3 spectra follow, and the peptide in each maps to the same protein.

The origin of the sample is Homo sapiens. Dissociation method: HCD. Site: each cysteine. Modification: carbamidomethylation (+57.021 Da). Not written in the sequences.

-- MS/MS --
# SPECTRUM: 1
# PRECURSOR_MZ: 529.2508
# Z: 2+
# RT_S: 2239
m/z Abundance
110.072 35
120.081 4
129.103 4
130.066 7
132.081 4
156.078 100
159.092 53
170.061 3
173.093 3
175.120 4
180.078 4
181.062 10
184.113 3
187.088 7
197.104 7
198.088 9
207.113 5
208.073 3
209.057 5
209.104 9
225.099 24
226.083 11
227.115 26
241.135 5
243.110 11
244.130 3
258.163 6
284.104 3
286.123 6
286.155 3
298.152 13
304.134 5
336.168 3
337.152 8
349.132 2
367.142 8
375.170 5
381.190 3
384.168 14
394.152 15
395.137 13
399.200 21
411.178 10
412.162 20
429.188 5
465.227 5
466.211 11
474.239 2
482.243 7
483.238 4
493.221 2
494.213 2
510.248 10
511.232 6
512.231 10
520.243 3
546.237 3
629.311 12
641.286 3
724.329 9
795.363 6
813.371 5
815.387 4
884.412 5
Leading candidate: QNWVMTAAH
Confidence: very high, 99%
Peaks accounted for: 156.078 (y(1)), 227.115 (y(2)), 298.152 (y(3)), 399.200 (y(4)), 629.311 (y(6)), 815.387 (y(7)), 243.110 (b(2)), 429.188 (b(3)), 209.104 (y(2)-H2O), 381.190 (y(4)-H2O), 512.231 (y(5)-H2O), 225.099 (b(2)-H2O), 226.083 (b(2)-NH3), 411.178 (b(3)-H2O), 412.162 (b(3)-NH3), 510.248 (b(4)-H2O), 511.232 (b(4)-NH3), 641.286 (b(5)-H2O), 813.371 (b(7)-H2O), 884.412 (b(8)-H2O), 520.243 (parent-H2O^2), 173.093 (TA internal), 244.130 (TAA internal), 258.163 (WV-CO internal), 286.123 (MTA-H2O internal), 286.155 (WV internal), 304.134 (MTA internal), 375.170 (MTAA internal), 110.072 (imm H), 159.092 (imm W)

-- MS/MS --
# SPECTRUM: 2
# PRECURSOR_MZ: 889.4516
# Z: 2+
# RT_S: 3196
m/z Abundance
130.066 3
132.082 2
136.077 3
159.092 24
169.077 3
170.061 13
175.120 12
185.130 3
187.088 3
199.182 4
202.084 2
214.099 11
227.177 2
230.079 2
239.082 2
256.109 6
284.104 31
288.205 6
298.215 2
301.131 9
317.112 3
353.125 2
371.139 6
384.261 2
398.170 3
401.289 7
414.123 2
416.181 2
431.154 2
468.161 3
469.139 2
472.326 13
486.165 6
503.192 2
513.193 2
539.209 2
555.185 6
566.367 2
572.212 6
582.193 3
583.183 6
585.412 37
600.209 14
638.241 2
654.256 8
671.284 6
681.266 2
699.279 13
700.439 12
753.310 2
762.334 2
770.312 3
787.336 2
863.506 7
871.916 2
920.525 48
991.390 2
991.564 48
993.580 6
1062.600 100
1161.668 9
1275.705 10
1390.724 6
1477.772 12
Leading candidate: WNSDNVAAGYDIALLR
Confidence: very high, 99%
Peaks accounted for: 175.120 (y(1)), 288.205 (y(2)), 401.289 (y(3)), 472.326 (y(4)), 585.412 (y(5)), 700.439 (y(6)), 863.506 (y(7)), 920.525 (y(8)), 991.564 (y(9)), 1062.600 (y(10)), 1161.668 (y(11)), 1275.705 (y(12)), 1477.772 (y(14)), 301.131 (b(2)), 503.192 (b(4)), 787.336 (b(7)), 384.261 (y(3)-NH3), 284.104 (b(2)-NH3), 371.139 (b(3)-NH3), 486.165 (b(4)-NH3), 600.209 (b(5)-NH3), 699.279 (b(6)-NH3), 770.312 (b(7)-NH3), 185.130 (IA internal), 199.182 (LL-CO internal), 202.084 (NS internal), 227.177 (LL internal), 230.079 (DN internal), 298.215 (IAL internal), 317.112 (NSD internal), 416.181 (SDNV internal), 431.154 (NSDN internal), 136.077 (imm Y), 159.092 (imm W)

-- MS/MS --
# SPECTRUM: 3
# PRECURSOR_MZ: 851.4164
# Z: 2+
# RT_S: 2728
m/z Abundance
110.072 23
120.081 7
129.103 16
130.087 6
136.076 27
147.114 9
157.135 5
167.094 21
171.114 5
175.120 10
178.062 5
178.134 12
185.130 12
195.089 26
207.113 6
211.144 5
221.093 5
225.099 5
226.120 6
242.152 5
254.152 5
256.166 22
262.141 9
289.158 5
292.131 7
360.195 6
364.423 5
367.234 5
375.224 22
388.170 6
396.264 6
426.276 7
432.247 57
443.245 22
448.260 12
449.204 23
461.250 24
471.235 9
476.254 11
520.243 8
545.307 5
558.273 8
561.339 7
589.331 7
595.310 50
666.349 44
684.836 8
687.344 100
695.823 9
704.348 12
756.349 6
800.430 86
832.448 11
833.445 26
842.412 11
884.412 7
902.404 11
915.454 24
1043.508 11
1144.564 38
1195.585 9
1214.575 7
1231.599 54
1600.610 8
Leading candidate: LYGHSTQDLPETNAR
Confidence: very high, 99%
Peaks accounted for: 175.120 (y(1)), 360.195 (y(3)), 461.250 (y(4)), 687.344 (y(6)), 800.430 (y(7)), 915.454 (y(8)), 1043.508 (y(9)), 1144.564 (y(10)), 1231.599 (y(11)), 684.836 (y(12)^2), 471.235 (b(4)), 558.273 (b(5)), 902.404 (b(8)), 443.245 (y(4)-H2O), 1214.575 (y(11)-NH3), 704.348 (y(13)-H2O^2), 842.412 (parent-H2O^2), 167.094 (GH-CO internal), 195.089 (GH internal), 211.144 (LP internal), 221.093 (YG internal), 225.099 (HS internal), 110.072 (imm H), 136.076 (imm Y)

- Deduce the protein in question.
  Chymotrypsin-like elastase family member 1 (CELA1, Q9UNI1).

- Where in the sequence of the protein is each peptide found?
  LYGHSTQDLPETNAR (4-18), QNWVMTAAH (55-63), WNSDNVAAGYDIALLR (101-116).

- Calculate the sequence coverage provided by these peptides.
  The covered part amounts to 40 of 258 residues (16%).